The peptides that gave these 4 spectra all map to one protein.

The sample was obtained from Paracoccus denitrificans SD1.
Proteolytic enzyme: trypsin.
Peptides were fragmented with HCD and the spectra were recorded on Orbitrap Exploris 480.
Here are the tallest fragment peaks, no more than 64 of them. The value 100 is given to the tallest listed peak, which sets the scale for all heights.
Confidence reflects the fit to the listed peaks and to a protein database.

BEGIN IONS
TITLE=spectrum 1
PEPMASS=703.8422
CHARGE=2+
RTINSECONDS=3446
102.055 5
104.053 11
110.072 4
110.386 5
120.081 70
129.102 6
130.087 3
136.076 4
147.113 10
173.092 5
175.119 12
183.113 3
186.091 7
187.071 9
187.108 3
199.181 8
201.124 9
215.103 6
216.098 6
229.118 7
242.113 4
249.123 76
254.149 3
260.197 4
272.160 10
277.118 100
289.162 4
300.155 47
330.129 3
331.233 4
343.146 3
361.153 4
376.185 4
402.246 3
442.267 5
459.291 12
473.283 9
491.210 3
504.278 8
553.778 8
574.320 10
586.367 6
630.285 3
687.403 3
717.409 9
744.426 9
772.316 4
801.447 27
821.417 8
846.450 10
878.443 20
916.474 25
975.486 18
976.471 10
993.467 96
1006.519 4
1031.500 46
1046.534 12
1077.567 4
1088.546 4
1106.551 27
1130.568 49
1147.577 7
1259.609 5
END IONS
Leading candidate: FEVDDGGLDQALK - confident
Interpreted peaks: 102.055 E immonium, 120.081 F immonium, 129.102 y1-H2O, 130.087 y1-NH3, 147.113 y1, 187.108 internal VD-CO, 201.124 internal EV-CO, 215.103 internal VD, 229.118 internal EV, 249.123 a2, 260.197 y2, 277.118 b2, 330.129 internal VDD, 331.233 y3, 376.185 b3, 442.267 y4-NH3, 459.291 y4, 491.210 b4, 574.320 y5, 687.403 y6, 744.426 y7, 801.447 y8, 916.474 y9, 1031.500 y10, 1130.568 y11, 1259.609 y12

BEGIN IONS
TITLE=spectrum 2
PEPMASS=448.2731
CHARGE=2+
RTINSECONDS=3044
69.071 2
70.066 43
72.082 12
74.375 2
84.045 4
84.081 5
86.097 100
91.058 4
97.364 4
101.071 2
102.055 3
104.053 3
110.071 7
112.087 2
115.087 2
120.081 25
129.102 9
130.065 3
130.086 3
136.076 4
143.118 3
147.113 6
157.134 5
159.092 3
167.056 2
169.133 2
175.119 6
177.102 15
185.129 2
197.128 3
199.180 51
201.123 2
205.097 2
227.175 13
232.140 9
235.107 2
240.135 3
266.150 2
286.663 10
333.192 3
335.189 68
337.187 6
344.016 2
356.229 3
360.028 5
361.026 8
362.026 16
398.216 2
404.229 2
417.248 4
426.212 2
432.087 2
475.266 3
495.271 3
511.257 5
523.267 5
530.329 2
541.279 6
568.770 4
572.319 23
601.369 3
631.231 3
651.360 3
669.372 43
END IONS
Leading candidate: LLPPAAWK - confident
Interpreted peaks: 70.066 P immonium, 84.081 K-NH3 immonium, 86.097 L/I immonium, 129.102 y1-H2O, 130.086 y1-NH3, 147.113 y1, 159.092 W immonium, 199.180 a2, 227.175 b2, 240.135 internal PAA, 266.150 internal PPA, 286.663 y5^2, 333.192 y2, 335.189 y6^2, 337.187 internal PPAA, 404.229 y3, 426.212 internal PAAW, 475.266 y4, 523.267 internal PPAAW, 572.319 y5, 669.372 y6

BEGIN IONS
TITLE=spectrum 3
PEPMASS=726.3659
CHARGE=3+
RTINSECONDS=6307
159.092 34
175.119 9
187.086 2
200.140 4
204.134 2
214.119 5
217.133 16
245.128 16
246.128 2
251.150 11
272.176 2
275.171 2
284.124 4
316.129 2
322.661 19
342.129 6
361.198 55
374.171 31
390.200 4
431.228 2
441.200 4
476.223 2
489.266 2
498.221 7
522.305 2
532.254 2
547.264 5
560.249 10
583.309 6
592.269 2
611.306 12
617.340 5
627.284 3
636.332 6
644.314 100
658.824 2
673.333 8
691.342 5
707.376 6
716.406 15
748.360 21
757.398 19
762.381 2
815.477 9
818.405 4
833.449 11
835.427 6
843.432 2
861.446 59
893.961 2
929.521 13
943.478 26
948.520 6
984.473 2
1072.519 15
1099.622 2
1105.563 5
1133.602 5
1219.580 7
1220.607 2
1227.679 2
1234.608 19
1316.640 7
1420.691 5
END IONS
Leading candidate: LHPEDVGIPFEWLPADWR - confident
Interpreted peaks: 159.092 W immonium, 175.119 y1, 217.133 internal PF-CO, 245.128 internal PF, 251.150 b2, 284.124 internal PAD, 316.129 internal EW, 322.661 y5^2, 342.129 internal PED, 361.198 y2, 374.171 internal PFE, 431.228 b8^2, 441.200 internal PEDV, 476.223 y3, 498.221 internal PEDVG, 547.264 y4, 560.249 internal PFEW, 592.269 b5, 611.306 internal PEDVGI, 627.284 y5-NH3, 644.314 y5, 658.824 y10^2, 673.333 b6-H2O, 691.342 b6, 748.360 b7, 757.398 y6, 833.449 a8, 843.432 b8-H2O, 861.446 b8, 943.478 y7, 1072.519 y8, 1105.563 b10, 1219.580 y9, 1234.608 b11, 1316.640 y10, 1420.691 b12

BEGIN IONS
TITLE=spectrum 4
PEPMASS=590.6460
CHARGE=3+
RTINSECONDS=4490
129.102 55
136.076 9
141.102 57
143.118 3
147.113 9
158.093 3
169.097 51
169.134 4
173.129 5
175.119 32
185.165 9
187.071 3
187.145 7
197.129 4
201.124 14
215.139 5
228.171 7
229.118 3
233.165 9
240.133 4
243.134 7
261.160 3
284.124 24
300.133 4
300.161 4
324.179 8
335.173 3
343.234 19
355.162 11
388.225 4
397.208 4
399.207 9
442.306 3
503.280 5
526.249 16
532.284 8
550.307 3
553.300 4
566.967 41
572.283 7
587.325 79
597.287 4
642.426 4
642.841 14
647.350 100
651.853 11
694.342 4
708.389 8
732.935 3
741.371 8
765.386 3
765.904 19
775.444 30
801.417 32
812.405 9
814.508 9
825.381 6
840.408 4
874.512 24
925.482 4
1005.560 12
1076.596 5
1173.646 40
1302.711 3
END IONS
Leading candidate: APADLEPAMVKPFLDR - confident
Interpreted peaks: 141.102 a2, 158.093 y1-NH3, 169.097 b2, 175.119 y1, 187.071 internal AD, 201.124 internal DL-CO, 215.139 internal LE-CO, 228.171 internal VK, 229.118 internal DL, 233.165 internal FL-CO, 240.133 b3, 243.134 internal LE, 261.160 internal FL, 284.124 internal PAD, 324.179 y5^2, 355.162 b4, 388.225 y6^2, 397.208 internal PADL, 399.207 internal PAMV, 503.280 y8^2, 526.249 internal PADLE, 532.284 y4-H2O, 550.307 y4, 566.967 y15^3, 587.325 y10^2, 597.287 b6, 642.841 y11-H2O^2, 647.350 y5, 651.853 y11^2, 694.342 b7, 708.389 y12^2, 765.386 b8, 765.904 y13^2, 775.444 y6, 801.417 y14^2, 874.512 y7, 1005.560 y8, 1076.596 y9, 1173.646 y10

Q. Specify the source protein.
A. Reverse transcriptase domain-containing protein (Pden_0447, A1AZ67).

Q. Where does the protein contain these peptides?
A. FEVDDGGLDQALK (259-271), APADLEPAMVKPFLDR (489-504), LLPPAAWK (740-747), LHPEDVGIPFEWLPADWR (848-865).

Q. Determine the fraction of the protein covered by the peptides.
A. A total of 55 of 1062 residues (5%).